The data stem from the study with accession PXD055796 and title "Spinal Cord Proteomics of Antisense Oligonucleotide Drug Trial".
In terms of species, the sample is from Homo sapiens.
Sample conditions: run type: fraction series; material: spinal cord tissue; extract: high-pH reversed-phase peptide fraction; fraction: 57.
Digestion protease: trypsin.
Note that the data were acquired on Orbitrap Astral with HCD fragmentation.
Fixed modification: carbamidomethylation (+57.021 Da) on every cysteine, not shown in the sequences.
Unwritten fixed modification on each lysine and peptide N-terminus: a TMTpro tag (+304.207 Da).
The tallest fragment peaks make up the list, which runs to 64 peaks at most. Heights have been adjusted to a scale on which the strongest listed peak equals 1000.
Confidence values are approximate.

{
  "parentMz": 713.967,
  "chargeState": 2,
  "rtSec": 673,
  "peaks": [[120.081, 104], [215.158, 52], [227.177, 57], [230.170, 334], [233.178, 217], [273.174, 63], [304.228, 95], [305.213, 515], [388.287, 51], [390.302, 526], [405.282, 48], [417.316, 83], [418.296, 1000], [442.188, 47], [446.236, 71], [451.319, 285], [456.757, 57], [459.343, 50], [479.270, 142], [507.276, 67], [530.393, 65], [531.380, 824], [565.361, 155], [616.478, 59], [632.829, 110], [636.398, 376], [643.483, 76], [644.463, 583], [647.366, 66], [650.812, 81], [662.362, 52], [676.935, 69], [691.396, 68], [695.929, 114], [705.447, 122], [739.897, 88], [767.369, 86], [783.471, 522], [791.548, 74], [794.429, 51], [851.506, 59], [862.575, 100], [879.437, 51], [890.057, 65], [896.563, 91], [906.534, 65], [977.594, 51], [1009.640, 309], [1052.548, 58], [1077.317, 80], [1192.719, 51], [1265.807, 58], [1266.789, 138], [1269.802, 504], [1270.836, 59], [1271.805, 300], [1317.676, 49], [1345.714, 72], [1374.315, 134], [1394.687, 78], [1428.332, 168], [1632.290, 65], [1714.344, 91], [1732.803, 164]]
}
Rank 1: LLIFANK
P(correct): 0.30
Runners-up: LLLFANK [0.30]; ILIFANK [0.30]
Mass alone cannot separate the I and L versions.
Precursor neutral mass: 1425.919 Da
Interpreted peaks, taking the likeliest candidate:
451.319,y1
565.361,y2
636.398,y3
783.471,y4
896.563,y5
1009.640,y6
418.296,b1
531.380,b2
644.463,b3
791.548,b4
862.575,b5
390.302,a1
616.478,a3
705.447,p-17^2
227.177,int(LI)
446.236,int(IFAN)
120.081,Imm-F
305.213,tag ion